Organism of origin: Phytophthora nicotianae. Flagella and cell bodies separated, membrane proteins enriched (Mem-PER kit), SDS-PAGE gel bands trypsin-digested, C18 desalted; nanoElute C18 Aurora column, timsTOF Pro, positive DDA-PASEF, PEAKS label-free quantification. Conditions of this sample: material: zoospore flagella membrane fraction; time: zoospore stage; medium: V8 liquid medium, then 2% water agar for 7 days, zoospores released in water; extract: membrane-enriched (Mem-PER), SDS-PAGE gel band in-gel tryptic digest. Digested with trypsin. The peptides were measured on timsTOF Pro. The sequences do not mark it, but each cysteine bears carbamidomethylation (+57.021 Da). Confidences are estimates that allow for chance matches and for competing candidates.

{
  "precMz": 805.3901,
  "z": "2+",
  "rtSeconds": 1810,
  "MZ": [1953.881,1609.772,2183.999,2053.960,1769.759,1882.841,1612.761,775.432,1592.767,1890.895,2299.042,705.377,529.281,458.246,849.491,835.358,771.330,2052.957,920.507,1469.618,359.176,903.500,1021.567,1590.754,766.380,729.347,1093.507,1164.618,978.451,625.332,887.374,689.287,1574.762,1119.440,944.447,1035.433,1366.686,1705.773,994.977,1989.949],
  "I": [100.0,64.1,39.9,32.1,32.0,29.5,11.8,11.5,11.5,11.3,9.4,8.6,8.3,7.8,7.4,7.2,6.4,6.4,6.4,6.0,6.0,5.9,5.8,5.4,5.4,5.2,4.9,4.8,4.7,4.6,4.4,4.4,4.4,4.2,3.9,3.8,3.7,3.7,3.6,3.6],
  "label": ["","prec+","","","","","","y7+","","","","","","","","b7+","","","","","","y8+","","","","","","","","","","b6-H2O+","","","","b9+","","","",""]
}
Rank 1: LSDEDFQAELSTVR
Estimated probability: 60%
Other contenders: something else (40%)
Apparently also in the isolation window: LNMVAITQANAHM[Oxidation]LM[Oxidation]SDYEAR, 3+, precursor 804.38. Ions: 359.176 [b3+], 458.246 [b4+], 529.281 [b5+], 1469.618 [y12+], 1769.759 [y15+], 1882.841 [y16+], 1953.881 [y17+], 2052.957 [y18+], 2183.999 [y19+]